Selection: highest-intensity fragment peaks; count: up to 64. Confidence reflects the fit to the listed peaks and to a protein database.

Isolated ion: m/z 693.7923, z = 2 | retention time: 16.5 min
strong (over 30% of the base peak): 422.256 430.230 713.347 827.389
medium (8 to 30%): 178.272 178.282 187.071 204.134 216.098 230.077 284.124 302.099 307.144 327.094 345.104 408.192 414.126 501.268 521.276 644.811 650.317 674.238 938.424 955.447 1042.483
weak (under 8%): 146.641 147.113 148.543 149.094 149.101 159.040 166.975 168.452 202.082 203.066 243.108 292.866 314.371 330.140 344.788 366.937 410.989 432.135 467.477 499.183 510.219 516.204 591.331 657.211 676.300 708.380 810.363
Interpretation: [+43.0058]-DADSQNPDAPEGK, probability 0.80
Observed mass: 1385.570 Da
Assignments: y1 = 147.113 | b1 = 159.040 | int(AD) = 187.071 | a2 = 202.082 | int(DS) = 203.066 | y2 = 204.134 | int(SQ) = 216.098 | b2 = 230.077 | int(QN) = 243.108 | int(PDA) = 284.124 | b3-18 = 327.094 | int(SQN) = 330.140 | b3 = 345.104 | b4-18 = 414.126 | y4 = 430.230 | b4 = 432.135 | y5 = 501.268 | int(PDAPE) = 510.219 | b6-17 = 657.211 | b6 = 674.238 | y7 = 713.347 | y8-17 = 810.363 | y8 = 827.389 | y9-17 = 938.424 | y9 = 955.447 | y10 = 1042.483

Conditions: Species in the dataset: Homo sapiens and Mus musculus. The study asks how the dioxygenase JMJD5 acts on its targets and identifies arginine hydroxylation of ISY1, which then inhibits PRMT6. These runs analyse ISY1 in the presence of wild-type or catalytically dead JMJD5, in triplicate, presumably to detect the JMJD5-dependent hydroxylation. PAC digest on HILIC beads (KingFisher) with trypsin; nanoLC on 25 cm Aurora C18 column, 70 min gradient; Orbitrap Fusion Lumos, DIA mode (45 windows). The peptides result from digestion with trypsin. Instrument = Orbitrap Fusion Lumos; fragmentation = HCD.